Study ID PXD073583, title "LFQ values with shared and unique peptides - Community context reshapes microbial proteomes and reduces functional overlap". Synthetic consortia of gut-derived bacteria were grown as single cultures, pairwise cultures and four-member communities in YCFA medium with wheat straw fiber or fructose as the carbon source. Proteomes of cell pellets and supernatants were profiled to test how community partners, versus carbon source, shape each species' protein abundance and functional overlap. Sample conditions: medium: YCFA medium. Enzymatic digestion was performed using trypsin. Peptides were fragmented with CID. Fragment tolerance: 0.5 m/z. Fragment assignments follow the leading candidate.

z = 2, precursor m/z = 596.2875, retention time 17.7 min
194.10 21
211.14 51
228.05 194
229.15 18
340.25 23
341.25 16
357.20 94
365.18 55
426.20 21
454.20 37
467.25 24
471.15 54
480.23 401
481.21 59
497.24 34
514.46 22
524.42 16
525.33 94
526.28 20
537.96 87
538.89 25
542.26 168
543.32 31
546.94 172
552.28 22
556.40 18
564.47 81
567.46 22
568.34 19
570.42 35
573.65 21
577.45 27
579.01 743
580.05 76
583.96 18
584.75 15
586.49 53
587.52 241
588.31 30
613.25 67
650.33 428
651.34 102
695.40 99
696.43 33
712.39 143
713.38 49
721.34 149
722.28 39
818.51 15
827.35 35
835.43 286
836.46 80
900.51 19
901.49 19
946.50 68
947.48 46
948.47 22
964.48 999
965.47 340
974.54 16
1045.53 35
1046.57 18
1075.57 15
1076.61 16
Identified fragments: b2-17 = 211.14 | b2 = 228.05 | b3-17 = 340.25 | b3 = 357.20 | y3 = 365.18 | b4-17 = 454.20 | b4 = 471.15 | y4 = 480.23 | y4 iso1 = 481.21 | b5-17 = 525.33 | b5-17 iso1 = 526.28 | y10-18^2+ = 537.96 | b5 = 542.26 | b5 iso1 = 543.32 | y10^2+ = 546.94 | parent-18^2+ = 587.52 | b6 = 613.25 | y6 = 650.33 | y6 iso1 = 651.34 | b7-17 = 695.40 | b7-17 iso1 = 696.43 | b7 = 712.39 | b7 iso1 = 713.38 | y7 = 721.34 | y7 iso1 = 722.28 | b8 = 827.35 | y8 = 835.43 | y8 iso1 = 836.46 | y9 = 964.48 | y9 iso1 = 965.47 | b10 = 1045.53 | b10 iso1 = 1046.57
Suggested sequence: VQENAAVDM[Oxidation]AK
P(correct): 99%
Competing matches: -
Elemental formula: C48H82N14O19S
Mass error: +0.3 ppm
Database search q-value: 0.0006
Organism: Butyrivibrio fibrisolvens
Observed mass: 1190.560 Da